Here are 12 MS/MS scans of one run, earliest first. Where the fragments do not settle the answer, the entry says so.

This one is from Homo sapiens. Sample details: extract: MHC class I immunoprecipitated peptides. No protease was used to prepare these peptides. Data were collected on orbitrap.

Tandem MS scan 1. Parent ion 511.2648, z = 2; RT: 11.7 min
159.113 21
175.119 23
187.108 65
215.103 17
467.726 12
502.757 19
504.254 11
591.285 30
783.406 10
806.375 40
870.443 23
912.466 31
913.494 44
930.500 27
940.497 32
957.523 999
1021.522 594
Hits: {"SVDRGFGAGR": "35%"}
Measured neutral mass: 1020.515 Da
Marked peaks: 1021.52 = prec, 187.11 = b2, 175.12 = y1, 159.11 = a2, 502.76 = prec-NH3 2+

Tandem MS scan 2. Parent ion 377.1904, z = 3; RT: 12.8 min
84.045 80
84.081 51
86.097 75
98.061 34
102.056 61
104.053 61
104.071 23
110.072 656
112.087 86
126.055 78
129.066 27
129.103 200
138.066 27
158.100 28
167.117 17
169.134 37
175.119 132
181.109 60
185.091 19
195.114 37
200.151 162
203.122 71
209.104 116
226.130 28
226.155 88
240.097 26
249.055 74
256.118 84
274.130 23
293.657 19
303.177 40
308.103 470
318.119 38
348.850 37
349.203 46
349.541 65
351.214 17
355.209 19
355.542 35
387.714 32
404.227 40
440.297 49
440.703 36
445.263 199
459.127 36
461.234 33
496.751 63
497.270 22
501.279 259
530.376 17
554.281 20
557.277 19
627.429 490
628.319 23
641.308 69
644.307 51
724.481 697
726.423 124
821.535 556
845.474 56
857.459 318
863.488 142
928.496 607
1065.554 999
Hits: {"HAM[+15.9949]ISENRR": "65%"}
Measured neutral mass: 1128.549 Da
Marked peaks: 110.07 = imm H, 928.50 = y8-CH4SO, 857.46 = y7-CH4SO, 445.26 = y3, 175.12 = y1, 209.10 = b2, 112.09 = imm R-NH3, 84.05 = imm E-H2O, 86.10 = imm L/I, 496.75 = y8 2+, 104.05 = imm M, 102.06 = imm E, 181.11 = a2, 644.31 = y5-NH3, 461.23 = y7 2+, 387.71 = y6 2+, 557.28 = y4-NH3

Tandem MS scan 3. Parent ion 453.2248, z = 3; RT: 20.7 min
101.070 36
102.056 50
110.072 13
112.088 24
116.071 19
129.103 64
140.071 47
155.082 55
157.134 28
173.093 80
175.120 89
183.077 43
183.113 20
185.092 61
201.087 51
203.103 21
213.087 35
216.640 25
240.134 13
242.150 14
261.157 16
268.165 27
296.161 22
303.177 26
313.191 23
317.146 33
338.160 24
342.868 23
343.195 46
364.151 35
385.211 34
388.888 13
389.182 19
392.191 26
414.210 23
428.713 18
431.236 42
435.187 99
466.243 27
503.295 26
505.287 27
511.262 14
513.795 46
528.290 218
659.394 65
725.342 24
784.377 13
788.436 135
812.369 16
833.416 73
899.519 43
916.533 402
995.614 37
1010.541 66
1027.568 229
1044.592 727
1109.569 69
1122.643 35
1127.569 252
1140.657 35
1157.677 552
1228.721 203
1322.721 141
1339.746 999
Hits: unassigned
Measured neutral mass: 1356.653 Da

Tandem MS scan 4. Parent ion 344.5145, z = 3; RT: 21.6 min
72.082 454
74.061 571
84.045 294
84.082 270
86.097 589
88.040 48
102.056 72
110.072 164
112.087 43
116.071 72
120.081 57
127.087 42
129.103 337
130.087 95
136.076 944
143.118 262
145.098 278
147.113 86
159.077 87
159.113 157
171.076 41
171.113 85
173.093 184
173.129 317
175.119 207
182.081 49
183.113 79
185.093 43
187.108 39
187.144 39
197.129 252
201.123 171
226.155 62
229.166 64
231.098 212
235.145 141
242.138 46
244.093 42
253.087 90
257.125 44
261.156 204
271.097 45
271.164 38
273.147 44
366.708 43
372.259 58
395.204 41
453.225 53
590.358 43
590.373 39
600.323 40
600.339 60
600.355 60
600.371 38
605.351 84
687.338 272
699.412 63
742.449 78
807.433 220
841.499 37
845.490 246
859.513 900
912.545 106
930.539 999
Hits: not identified
Measured neutral mass: 1030.522 Da

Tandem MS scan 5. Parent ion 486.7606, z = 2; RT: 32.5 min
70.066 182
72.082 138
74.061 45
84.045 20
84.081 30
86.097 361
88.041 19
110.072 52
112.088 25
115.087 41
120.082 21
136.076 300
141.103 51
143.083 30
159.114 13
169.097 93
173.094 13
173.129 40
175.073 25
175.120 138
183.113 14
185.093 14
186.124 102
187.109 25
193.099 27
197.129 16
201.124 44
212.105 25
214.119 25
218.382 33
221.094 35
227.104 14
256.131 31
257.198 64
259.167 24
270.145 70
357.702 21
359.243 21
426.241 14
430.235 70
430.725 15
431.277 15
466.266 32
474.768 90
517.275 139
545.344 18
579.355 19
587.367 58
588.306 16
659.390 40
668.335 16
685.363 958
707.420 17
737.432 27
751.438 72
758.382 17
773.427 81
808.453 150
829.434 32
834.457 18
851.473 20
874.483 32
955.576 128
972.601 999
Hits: {"SSIPASPASR": "85%"}
Formula: C40H69N13O15 | Protein: Triple functional domain protein (TRIO, O75962) | Measured neutral mass: 971.507 Da
Marked peaks: 685.36 = y7, 86.10 = imm L/I, 70.07 = imm P, 517.28 = y5, 175.12 = y1, 430.24 = y4, 270.15 = b3-H2O, 256.13 = internal PAS, 112.09 = imm R-NH3, 175.07 = b2, 588.31 = y6, 668.34 = y7-NH3

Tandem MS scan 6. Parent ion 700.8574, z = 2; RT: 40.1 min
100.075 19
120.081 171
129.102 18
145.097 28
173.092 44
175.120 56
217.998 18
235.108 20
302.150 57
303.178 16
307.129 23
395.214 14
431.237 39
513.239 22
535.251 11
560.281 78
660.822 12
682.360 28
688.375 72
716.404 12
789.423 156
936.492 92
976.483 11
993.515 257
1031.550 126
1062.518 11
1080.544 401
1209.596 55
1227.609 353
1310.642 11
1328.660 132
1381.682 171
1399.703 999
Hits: no reliable match
Measured neutral mass: 1399.700 Da
Seems to contain ions of: ATFSGFTKEQQR, charge 2, m/z 700.35; its peaks: 173.09 = b2, 175.12 = y1, 303.18 = y2, 431.24 = y3, 560.28 = y4, 688.38 = y5, 789.42 = y6, 936.49 = y7, 993.52 = y8, 1080.54 = y9, 1227.61 = y10, 1328.66 = y11

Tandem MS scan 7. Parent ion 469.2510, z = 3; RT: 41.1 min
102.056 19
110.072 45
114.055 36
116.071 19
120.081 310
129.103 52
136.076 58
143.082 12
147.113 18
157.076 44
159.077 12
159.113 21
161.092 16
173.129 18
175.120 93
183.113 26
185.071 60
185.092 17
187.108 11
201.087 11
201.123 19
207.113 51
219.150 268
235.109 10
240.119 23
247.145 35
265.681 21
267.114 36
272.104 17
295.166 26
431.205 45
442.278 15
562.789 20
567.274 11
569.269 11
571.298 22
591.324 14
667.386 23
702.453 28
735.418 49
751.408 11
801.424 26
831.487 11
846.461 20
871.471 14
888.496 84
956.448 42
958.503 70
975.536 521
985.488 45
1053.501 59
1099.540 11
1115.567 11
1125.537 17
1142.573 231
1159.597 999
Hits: {"TGSGKSATGNSILGR": "40%"}
Measured neutral mass: 1404.731 Da
Marked peaks: 975.54 = y10, 175.12 = y1, 888.50 = y9, 958.50 = y10-NH3, 207.11 = b5-H2O 2+, 431.21 = b10 2+, 871.47 = y9-NH3, 159.08 = b2

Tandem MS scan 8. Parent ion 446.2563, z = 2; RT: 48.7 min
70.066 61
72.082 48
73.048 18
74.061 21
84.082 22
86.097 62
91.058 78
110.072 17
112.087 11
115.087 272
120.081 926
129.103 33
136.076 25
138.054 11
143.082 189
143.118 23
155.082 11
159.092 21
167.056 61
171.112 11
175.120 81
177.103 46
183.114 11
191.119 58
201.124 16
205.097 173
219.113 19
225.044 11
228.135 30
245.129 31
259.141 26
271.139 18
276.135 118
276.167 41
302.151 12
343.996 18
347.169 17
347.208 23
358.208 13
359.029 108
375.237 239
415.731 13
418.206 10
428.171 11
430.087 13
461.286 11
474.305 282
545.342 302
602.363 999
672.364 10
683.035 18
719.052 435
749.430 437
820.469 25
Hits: no confident match
Measured neutral mass: 890.498 Da

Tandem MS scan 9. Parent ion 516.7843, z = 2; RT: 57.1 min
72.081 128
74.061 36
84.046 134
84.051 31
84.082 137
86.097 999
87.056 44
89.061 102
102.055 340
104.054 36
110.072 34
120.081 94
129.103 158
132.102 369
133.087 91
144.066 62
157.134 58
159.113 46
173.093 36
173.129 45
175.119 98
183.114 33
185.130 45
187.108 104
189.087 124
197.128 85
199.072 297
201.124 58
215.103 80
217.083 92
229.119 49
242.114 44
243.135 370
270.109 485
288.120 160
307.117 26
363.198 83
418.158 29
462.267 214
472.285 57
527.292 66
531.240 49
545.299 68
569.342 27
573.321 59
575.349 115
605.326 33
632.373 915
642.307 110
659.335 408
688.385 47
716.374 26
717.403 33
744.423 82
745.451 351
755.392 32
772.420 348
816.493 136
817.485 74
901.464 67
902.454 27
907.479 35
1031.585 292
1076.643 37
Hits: {"KLSSENIEL": "70%"}
Measured neutral mass: 1031.554 Da
Marked peaks: 86.10 = imm L/I, 659.34 = b6, 243.14 = y2-H2O, 132.10 = y1, 772.42 = b7, 102.06 = imm E, 84.08 = imm K-NH3, 84.05 = imm E-H2O, 642.31 = b6-NH3, 744.42 = a7, 545.30 = b5, 901.46 = b8, 87.06 = imm N, 755.39 = b7-NH3, 418.16 = internal SSEN

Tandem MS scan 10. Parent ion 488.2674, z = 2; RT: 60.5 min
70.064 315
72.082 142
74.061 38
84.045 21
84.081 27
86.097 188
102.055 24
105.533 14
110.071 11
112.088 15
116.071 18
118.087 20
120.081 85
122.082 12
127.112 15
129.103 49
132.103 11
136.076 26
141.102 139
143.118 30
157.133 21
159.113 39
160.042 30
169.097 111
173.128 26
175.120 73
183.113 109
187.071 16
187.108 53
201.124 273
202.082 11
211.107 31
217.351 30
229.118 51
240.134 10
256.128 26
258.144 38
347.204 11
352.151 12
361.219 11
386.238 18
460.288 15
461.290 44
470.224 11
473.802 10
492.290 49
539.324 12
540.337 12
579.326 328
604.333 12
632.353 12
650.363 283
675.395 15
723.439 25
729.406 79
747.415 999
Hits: {"EVPASGLFR": "90%"}
Formula: C44H70N12O13 | Protein: Asparagine synthetase domain-containing protein 1 (ASNSD1, Q9NWL6) | Measured neutral mass: 974.520 Da
Marked peaks: 747.42 = y7, 579.33 = y5, 70.06 = imm P, 650.36 = y6, 201.12 = a2, 86.10 = imm L/I, 72.08 = imm V, 141.10 = internal PA-CO, 169.10 = internal PA, 120.08 = imm F, 729.41 = y7-H2O, 175.12 = y1, 229.12 = b2, 492.29 = y4, 258.14 = internal SGL, 211.11 = b2-H2O, 256.13 = internal PAS, 102.06 = a1, 84.05 = imm E-H2O, 112.09 = imm R-NH3, 632.35 = y6-H2O, 240.13 = internal SGL-H2O

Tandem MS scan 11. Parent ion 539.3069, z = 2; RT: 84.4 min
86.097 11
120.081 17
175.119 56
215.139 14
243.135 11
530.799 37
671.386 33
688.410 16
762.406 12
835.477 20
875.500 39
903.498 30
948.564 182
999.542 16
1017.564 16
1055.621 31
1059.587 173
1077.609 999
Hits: {"EIFKQKER": "85%"}
Formula: C48H80N14O14 | Measured neutral mass: 1076.599 Da
Marked peaks: 1077.61 = prec, 948.56 = y7, 175.12 = y1, 875.50 = a7, 530.80 = prec-NH3 2+, 671.39 = y5-NH3, 903.50 = b7, 835.48 = y6, 120.08 = imm F, 688.41 = y5, 215.14 = a2, 86.10 = imm L/I, 243.14 = b2

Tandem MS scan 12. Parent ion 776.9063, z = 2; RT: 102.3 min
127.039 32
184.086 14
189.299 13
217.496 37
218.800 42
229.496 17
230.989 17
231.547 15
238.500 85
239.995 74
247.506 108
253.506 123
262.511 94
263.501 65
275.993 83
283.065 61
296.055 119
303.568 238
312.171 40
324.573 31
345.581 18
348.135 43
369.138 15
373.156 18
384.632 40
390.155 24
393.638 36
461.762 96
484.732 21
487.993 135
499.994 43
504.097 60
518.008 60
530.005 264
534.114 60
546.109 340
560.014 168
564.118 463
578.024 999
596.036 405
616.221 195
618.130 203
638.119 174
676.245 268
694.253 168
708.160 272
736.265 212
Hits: unidentified
Measured neutral mass: 1551.798 Da